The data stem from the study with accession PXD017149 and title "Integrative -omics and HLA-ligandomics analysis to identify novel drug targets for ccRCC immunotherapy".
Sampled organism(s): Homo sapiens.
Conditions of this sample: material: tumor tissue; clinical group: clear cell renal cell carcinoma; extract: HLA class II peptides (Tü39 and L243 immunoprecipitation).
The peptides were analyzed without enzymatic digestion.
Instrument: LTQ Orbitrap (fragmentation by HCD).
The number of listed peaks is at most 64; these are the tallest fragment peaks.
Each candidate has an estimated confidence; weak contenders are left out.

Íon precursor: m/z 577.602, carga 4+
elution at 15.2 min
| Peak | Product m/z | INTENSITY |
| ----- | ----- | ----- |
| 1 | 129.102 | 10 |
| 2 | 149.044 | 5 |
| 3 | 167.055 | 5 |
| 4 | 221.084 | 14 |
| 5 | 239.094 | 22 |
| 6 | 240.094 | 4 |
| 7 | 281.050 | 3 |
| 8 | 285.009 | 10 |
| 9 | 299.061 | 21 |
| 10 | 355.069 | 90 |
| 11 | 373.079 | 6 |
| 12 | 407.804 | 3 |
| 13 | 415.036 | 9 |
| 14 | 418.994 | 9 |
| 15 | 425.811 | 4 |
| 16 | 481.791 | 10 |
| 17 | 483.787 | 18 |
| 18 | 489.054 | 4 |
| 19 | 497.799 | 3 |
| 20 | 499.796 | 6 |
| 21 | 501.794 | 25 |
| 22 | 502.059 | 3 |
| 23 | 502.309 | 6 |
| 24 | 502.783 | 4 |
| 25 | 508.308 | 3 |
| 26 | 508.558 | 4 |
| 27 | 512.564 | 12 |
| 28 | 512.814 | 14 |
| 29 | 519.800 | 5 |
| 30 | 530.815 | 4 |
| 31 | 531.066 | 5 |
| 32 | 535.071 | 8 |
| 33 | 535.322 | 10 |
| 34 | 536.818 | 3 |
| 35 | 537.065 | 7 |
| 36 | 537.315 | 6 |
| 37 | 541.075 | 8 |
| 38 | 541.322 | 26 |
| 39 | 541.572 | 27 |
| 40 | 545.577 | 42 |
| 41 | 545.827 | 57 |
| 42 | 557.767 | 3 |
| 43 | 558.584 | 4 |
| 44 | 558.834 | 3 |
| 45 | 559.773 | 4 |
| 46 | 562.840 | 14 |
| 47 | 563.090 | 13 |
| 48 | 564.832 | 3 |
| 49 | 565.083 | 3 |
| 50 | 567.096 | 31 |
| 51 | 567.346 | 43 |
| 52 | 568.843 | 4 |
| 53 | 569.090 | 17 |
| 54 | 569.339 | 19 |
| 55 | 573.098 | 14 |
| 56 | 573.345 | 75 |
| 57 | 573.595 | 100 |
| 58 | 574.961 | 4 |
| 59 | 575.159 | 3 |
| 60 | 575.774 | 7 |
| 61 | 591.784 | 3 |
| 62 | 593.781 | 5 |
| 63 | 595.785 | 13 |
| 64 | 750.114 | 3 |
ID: RLRRQPKYPRKSAPRRNK
How sure: possible, 60%
Alternatives: -
Neutral mass: 2306.379 Da
Peak identities: {"prec-NH3 4+ 13C": 573.595, "prec-NH3 4+": 573.345, "b8-NH3 2+": 541.322, "prec-H2O 4+": 573.098, "y1-H2O": 129.102}